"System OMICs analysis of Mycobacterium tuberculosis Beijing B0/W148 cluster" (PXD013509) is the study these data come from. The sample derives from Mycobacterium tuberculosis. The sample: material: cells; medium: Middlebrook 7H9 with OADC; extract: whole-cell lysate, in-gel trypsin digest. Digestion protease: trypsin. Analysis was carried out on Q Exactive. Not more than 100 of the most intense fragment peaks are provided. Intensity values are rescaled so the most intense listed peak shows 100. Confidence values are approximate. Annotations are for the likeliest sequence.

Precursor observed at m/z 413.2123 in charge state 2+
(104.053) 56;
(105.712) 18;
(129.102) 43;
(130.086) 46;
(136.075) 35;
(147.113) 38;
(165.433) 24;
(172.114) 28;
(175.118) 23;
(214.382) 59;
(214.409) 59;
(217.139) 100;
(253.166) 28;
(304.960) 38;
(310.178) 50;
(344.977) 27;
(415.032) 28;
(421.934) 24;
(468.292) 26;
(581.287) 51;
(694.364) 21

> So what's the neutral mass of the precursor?
Evaluating 2 × (m/z − 1.00728) gives 824.410 Da.

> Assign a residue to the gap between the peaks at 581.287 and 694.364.
Measured gap 113.077 versus residue mass 113.084: a match to leucine or isoleucine (L/I).

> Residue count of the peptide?
Residue count: 7.

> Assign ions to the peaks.
  147.113 y1 +K
  310.178 y2 +Y
  581.287 y5 +DGV
  694.364 y6 +I
  129.102 y1-H2O
  130.086 y1-NH3
  217.139 a2
  104.053 M immonium
  136.075 Y immonium

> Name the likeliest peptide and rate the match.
{"MIDGVYK": "near certain"}

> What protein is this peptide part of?
ESX-1 secretion-associated protein EspE (espE, P9WJD3), residues 109 to 115.

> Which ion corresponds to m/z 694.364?
At m/z 694.364: y6, corresponding to the last 6 residues (IDGVYK), charge 1+.

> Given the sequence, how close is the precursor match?
The error is -0.2 ppm relative to the theoretical m/z of 413.2124.